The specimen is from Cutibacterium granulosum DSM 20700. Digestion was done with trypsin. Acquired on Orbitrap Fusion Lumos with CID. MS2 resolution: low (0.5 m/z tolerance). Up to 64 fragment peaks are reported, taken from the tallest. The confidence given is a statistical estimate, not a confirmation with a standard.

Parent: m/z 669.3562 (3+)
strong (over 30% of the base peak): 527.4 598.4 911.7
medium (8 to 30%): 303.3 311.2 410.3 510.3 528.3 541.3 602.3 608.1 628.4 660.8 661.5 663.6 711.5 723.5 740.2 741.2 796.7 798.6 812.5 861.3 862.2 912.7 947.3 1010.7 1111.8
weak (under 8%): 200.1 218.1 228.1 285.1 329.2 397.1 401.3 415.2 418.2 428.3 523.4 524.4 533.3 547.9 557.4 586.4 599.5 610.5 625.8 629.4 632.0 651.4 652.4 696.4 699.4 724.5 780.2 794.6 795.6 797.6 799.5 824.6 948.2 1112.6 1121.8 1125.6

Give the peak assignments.
303.3 → y_2 +RK
418.2 → y_3 +D
533.3 → y_4 +D
696.4 → y_12^2
740.2 → y_13^2 +S
796.7 → y_14^2 +L
861.3 → y_15^2 +E
911.7 → y_16^2 +T
608.1 → y_16^3
947.3 → y_17^2 +A
415.2 → b_4
285.1 → y_2-18
401.3 → y_3-17
510.3 → b_5-18
598.4 → b_12-18^2
663.6 → parent-18^3

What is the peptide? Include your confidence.
IATELSEAGLEVLFDDRK
P(correct): 99%

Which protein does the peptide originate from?
Proline--tRNA ligase (proS, U1F940), residues 510 to 527.

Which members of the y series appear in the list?
y2, y3, y4, y12, y13, y14, y15, y16 and y17.

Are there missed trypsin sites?
1: after R17.

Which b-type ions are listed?
b4.